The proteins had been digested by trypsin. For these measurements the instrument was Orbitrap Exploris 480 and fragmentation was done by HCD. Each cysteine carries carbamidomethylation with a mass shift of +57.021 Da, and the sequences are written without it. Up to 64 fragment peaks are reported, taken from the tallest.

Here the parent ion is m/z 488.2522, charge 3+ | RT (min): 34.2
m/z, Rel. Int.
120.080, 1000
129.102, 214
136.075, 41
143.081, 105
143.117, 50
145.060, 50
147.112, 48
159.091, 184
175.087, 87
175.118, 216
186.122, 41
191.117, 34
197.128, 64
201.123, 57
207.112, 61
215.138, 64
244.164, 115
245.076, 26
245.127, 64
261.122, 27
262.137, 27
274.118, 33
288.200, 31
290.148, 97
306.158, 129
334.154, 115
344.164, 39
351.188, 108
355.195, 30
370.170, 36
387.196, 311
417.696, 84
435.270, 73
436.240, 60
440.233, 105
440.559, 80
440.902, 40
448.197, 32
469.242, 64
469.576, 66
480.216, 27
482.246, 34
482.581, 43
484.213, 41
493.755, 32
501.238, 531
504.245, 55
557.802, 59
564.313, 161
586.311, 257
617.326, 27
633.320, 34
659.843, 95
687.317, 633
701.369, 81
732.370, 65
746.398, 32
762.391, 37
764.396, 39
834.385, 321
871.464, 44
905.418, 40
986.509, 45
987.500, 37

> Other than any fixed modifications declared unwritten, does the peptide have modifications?
None to report.

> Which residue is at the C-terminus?
Arginine, symbol R.

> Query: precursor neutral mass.
Subtract 1.00728 from the m/z and multiply the result by 3: 1461.735 Da.

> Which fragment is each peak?
175.118 y1, 288.200 y2, 435.270 y3, 564.313 y4, 701.369 y5, 351.188 y5++, 871.464 y7, 436.240 y7++, 986.509 y8, 493.755 y8++, 557.802 y9++, 586.311 y10++, 659.843 y11++, 440.233 y11+++, 469.242 y12+++, 145.060 b2, 274.118 b3-H2O, 482.246 prec-H2O+++, 482.581 prec-NH3+++, 120.080 imm(F), 469.576 y12+++ 13C

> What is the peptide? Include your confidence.
GSFGKDGIHEFLR, 0.99